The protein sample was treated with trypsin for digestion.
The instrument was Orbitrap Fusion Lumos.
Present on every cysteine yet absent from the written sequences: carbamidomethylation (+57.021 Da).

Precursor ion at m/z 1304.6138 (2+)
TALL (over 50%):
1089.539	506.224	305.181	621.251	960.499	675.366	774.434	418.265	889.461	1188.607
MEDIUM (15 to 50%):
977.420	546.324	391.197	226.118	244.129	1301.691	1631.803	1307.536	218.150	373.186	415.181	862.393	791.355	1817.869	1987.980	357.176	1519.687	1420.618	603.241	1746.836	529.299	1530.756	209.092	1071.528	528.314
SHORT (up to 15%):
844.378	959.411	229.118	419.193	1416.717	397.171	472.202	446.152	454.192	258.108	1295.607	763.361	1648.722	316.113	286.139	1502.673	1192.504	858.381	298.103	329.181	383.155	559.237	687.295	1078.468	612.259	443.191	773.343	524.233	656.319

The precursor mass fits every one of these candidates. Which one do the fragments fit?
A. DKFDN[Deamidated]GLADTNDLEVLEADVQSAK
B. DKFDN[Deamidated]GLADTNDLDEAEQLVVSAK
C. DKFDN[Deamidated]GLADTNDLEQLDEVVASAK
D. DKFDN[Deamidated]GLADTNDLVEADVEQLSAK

D, that is, DKFDN[Deamidated]GLADTNDLVEADVEQLSAK. In terms of matched b and y ions, the counts are 23 for A, 21 for B, 21 for C and 30 for D.

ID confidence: high
Identified fragments: y2 218.150, y3 305.181, y4 418.265, y5 546.324, y6 675.366, y7 774.434, y8 889.461, y9 960.499, y10 1089.539, y11 1188.607, y12 1301.691, y13 1416.717, y14 1530.756, y15 1631.803, y16 1746.836, y17 1817.869, y19 1987.980, b2 244.129, b3 391.197, b4 506.224, b5 621.251, b7 791.355, b8 862.393, b9 977.420, b10 1078.468, b11 1192.504, b12 1307.536, b13 1420.618, b14 1519.687, b15 1648.722, y5-18 528.314, y5-17 529.299, y10-18 1071.528, b2-18 226.118, b3-18 373.186, b5-18 603.241, b7-18 773.343, b8-18 844.378, b9-18 959.411, b14-17 1502.673, a7 763.361, parent-18^2+ 1295.607, int. DL 229.118, int. EQ 258.108, int. N[Deamidated]GL 286.139, int. EAD-18 298.103, int. EAD 316.113, int. QLS 329.181, int. VEQ 357.176, int. VEAD 415.181, int. DTND 446.152, int. DVEQ 472.202